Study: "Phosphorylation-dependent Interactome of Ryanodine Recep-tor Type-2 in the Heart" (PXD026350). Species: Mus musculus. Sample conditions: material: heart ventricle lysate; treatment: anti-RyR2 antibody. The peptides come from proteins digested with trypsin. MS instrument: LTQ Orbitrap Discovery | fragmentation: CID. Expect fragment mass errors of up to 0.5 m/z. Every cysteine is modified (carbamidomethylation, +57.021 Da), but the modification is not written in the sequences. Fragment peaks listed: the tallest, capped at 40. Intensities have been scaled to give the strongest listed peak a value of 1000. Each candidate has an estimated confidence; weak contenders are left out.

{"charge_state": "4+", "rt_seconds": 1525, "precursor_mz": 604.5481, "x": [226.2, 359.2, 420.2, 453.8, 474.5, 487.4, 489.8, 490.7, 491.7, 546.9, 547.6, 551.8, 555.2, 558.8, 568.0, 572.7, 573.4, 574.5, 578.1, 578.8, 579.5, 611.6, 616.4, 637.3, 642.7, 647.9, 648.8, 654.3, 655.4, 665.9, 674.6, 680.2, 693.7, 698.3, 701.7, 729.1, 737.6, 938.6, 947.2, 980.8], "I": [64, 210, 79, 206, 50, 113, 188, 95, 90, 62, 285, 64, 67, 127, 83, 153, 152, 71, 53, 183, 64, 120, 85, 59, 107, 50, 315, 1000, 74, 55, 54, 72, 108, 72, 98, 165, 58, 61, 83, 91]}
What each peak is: 359.2 y3, 487.4 y4, 616.4 y5, 489.8 y8++, 547.6 y9++, 611.6 y10++, 680.2 y11++, 453.8 y11+++, 578.8 y14+++, 980.8 y16++, 654.3 y16+++, 729.1 y18+++
Top candidate: ETPKPEFNNHKDYAQEKPSR
P(correct): 99%
Chemical formula: C105H159N31O35 | Calculated mass: 2414.1615 Da | Mass error: +0.7 ppm | Explained intensity: 52% | Cleavages seen: 10 of 19 | From protein: Ryanodine receptor 2 (Ryr2, E9Q401) | Organism: Mus musculus | Observed mass: 2414.163 Da